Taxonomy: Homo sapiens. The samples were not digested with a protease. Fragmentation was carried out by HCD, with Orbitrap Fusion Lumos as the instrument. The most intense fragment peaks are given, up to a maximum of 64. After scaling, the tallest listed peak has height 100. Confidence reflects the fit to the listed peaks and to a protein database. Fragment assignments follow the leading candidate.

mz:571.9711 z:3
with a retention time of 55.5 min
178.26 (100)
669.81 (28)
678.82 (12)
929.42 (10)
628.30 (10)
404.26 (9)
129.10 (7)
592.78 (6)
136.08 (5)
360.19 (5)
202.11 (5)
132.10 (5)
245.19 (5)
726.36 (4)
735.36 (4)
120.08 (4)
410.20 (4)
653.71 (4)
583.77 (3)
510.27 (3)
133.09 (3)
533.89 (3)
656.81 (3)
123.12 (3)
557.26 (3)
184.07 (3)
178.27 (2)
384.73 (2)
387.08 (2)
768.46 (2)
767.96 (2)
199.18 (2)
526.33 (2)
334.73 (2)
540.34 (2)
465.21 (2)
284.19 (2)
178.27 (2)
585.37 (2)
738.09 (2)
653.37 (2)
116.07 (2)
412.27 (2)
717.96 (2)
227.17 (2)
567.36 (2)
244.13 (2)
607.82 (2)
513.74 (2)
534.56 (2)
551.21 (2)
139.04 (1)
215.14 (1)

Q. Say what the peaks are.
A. 132.10 -> y1 +I, 245.19 -> y2 +I, 929.42 -> b8, 465.21 -> b8^2, 513.74 -> b9^2 +P, 557.26 -> b10^2 +S, 592.78 -> b11^2 +A, 628.30 -> b12^2 +A, 678.82 -> b13^2 +T, 735.36 -> b14^2 +L, 227.17 -> y2-18, 583.77 -> b11-18^2, 669.81 -> b13-18^2, 726.36 -> b14-18^2, 244.13 -> int. AAT

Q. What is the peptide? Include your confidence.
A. SSHRNSM[+15.9949]IPSAATLII
Match confidence: confident